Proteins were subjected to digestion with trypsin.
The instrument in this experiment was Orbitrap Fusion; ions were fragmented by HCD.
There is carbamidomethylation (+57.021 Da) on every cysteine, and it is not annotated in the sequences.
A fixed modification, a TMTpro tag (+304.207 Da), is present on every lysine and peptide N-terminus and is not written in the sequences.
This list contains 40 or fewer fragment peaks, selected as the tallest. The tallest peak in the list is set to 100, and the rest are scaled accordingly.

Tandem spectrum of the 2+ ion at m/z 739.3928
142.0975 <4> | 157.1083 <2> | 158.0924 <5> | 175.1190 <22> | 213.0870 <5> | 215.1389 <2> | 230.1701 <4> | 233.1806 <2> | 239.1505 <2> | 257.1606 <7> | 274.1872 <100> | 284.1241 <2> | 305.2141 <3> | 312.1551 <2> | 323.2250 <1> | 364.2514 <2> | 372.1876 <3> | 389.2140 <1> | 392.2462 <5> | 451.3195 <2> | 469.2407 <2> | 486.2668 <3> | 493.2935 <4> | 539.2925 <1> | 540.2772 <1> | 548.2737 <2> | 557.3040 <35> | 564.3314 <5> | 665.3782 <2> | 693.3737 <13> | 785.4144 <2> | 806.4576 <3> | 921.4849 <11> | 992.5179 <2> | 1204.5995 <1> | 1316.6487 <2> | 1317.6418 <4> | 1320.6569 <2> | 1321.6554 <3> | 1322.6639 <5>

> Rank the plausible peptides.
STAEIDAPDVR [99%]

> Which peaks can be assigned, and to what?
y_1-18 = 157.11, y_1-17 = 158.09, y_1 = 175.12, internal PD = 213.09, y_2-17 = 257.16, y_2 = 274.19, internal DAP = 284.12, whole tag = 305.21, internal PDV = 312.16, a_1 = 364.25, y_3-17 = 372.19, y_3 = 389.21, b_1 = 392.25, y_4-17 = 469.24, y_4 = 486.27, b_2 = 493.29, y_5-18 = 539.29, y_5-17 = 540.28, y_5 = 557.30, b_3 = 564.33, a_4 = 665.38, b_4 = 693.37, y_7 = 785.41, b_5 = 806.46, b_6 = 921.48, b_7 = 992.52, b_9 = 1204.60

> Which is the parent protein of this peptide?
Dishevelled-binding antagonist of beta-catenin 3 (Dact3, M0R4J7), residues 510 to 520.